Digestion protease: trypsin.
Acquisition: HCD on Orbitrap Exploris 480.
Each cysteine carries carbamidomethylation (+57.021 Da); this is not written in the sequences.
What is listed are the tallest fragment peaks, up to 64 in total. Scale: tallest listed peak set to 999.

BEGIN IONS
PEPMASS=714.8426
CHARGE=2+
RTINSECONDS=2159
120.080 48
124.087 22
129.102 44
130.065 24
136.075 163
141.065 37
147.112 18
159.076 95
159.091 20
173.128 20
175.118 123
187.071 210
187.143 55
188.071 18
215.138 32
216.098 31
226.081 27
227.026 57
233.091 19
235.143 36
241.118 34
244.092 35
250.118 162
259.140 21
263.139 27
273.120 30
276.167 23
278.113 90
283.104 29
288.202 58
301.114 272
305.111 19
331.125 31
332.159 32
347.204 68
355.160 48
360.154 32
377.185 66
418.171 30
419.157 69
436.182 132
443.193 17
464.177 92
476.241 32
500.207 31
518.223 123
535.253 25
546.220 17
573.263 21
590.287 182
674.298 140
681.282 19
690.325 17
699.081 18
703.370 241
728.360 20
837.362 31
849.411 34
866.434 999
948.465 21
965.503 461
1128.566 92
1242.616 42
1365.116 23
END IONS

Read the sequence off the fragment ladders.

Charge 2+ and m/z 714.8426 put the neutral mass of the precursor at 1427.671 Da.

The y series goes from the C-terminus, and its starting value is water plus a proton (19.018):
y1 175.118: +156.100 = R
y2 276.167: +101.049 = T
y3 347.204: +71.037 = A
y4 476.241: +129.037 = E
y5 590.287: +114.046 = N
y6 703.370: +113.083 = L/I
y7 866.434: +163.064 = Y
y8 965.503: +99.069 = V
y9 1128.566: +163.063 = Y
y10 1242.616: +114.050 = N
From the final y ion to the full peptide (MH+): 186.06 = perhaps W, or A + D, or E + G (order unknown)

b series, N-terminal end first, starting from the mass of a proton (1.007):
b 187.071: +186.064 = perhaps W, or A + D, or E + G (order unknown)
b 301.114: +114.043 = N
b 464.177: +163.063 = Y

These steps get as far as [186.064]NYVYLNEATR, leaving the gaps open. Leu and Ile weigh the same, so both are written L.

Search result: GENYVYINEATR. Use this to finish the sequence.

GE weighs 186.064, for the gap of 186.064.
Peptide mass: 1427.668 Da (calculated).

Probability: 99%
Assignments:
* 136.075 = immonium Y
* 159.076 = a2
* 175.118 = y1
* 187.071 = b2
* 216.098 = int EN-CO
* 226.081 = int EN-H2O
* 235.143 = int YV-CO
* 244.092 = int EN
* 250.118 = int NY-CO
* 259.140 = y2-NH3
* 263.139 = int YV
* 273.120 = a3
* 276.167 = y2
* 278.113 = int NY
* 283.104 = b3-H2O
* 301.114 = b3
* 347.204 = y3
* 436.182 = a4
* 464.177 = b4
* 476.241 = y4
* 546.220 = b5-NH3
* 573.263 = y5-NH3
* 590.287 = y5
* 703.370 = y6
* 849.411 = y7-NH3
* 866.434 = y7
* 965.503 = y8
* 1128.566 = y9
* 1242.616 = y10